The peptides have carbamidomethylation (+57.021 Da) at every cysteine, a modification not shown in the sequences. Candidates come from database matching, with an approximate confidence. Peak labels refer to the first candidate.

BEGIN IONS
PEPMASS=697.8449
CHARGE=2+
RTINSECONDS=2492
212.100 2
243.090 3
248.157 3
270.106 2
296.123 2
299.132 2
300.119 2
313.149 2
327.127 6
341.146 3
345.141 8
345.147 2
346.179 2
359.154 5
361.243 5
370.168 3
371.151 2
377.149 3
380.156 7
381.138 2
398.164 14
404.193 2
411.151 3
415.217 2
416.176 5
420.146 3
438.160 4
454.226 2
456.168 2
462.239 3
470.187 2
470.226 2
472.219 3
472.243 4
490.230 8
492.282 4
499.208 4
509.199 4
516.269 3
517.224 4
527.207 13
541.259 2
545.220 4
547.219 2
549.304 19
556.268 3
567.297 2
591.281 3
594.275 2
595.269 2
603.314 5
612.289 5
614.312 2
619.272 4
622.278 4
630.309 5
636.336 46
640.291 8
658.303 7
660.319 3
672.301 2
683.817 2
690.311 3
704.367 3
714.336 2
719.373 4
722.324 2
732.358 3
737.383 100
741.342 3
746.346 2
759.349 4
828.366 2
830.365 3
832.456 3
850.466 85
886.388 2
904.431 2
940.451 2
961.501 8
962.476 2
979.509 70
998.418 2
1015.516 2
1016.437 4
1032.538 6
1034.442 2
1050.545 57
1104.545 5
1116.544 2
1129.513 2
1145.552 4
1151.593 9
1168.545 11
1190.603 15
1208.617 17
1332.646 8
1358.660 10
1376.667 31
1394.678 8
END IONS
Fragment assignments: [(248.157, "y2"), (361.243, "y3"), (492.282, "y4"), (549.304, "y5"), (636.336, "y6"), (737.383, "y7"), (850.466, "y8"), (979.509, "y9"), (1050.545, "y10"), (1151.593, "y11"), (1208.617, "y12"), (345.141, "b4"), (416.176, "b5"), (545.220, "b6"), (658.303, "b7"), (759.349, "b8"), (1034.442, "b11"), (719.373, "y7-H2O"), (832.456, "y8-H2O"), (961.501, "y9-H2O"), (962.476, "y9-NH3"), (1032.538, "y10-H2O"), (567.297, "y11-H2O(2+)"), (1190.603, "y12-H2O"), (327.127, "b4-H2O"), (398.164, "b5-H2O"), (527.207, "b6-H2O"), (640.291, "b7-H2O"), (741.342, "b8-H2O"), (828.366, "b9-H2O"), (1016.437, "b11-H2O"), (1129.513, "b12-H2O"), (517.224, "a6"), (630.309, "a7"), (1394.678, "p"), (346.179, "internal MIT"), (359.154, "internal EGTA"), (377.149, "internal TSGM"), (415.217, "internal TAEL")]
Rank 1: GEGTAELTSGMITK
Confidence: very high, 99%
Modifications: none | Chemical formula: C57H99N15O23S | Theoretical neutral mass: 1393.6759 Da | Share of listed intensity explained: 71% | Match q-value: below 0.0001

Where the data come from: Proteolytic enzyme: trypsin. Instrument used: timsTOF Pro.